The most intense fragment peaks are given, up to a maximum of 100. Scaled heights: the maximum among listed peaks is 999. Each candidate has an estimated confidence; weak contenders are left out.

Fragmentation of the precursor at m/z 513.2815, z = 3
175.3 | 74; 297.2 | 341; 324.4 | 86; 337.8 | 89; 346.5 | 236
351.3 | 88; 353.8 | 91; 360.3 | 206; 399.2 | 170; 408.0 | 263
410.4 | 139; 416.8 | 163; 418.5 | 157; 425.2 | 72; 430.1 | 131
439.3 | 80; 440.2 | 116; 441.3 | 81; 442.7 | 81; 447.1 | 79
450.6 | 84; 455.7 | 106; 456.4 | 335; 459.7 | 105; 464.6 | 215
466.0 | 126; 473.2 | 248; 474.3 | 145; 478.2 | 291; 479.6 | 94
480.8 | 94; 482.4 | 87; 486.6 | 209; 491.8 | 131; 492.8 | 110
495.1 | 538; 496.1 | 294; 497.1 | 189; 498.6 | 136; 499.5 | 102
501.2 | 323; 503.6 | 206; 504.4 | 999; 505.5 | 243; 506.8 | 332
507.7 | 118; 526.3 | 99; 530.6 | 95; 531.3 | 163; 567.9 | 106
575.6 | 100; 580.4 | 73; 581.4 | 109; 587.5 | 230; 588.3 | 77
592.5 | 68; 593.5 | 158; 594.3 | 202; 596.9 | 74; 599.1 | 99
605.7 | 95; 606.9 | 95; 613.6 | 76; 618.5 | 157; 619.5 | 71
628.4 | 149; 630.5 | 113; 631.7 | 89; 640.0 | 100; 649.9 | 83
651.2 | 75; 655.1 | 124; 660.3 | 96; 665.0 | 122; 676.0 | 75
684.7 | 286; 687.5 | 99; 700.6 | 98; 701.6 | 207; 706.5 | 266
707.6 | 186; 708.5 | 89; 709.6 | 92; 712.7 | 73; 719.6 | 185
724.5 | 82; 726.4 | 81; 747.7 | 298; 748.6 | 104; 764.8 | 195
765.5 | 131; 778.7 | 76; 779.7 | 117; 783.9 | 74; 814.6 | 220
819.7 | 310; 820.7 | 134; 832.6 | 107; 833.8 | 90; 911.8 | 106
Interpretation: FDKNTLLLDPYAK
Estimated probability: 80%
Other contenders: nothing close
Assignments: y5+ 593.5, y5++ 297.2, y6+ 706.5, y6++ 353.8, y7+ 819.7, y7++ 410.4, b6+ 719.6, b6++ 360.3, b7+ 832.6, b7++ 416.8, y7+ isotope 820.7

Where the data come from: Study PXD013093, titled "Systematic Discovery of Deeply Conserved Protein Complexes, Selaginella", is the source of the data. Organism(s): Selaginella moellendorffii. Conditions of this sample: run type: fraction series; material: green tissue; extract: native protein extract, size exclusion chromatography; fraction: SEC fraction 12. Protease used: trypsin. Instrument for these spectra: Orbitrap Fusion Lumos. The fragment scans are low resolution (about ±0.5 m/z).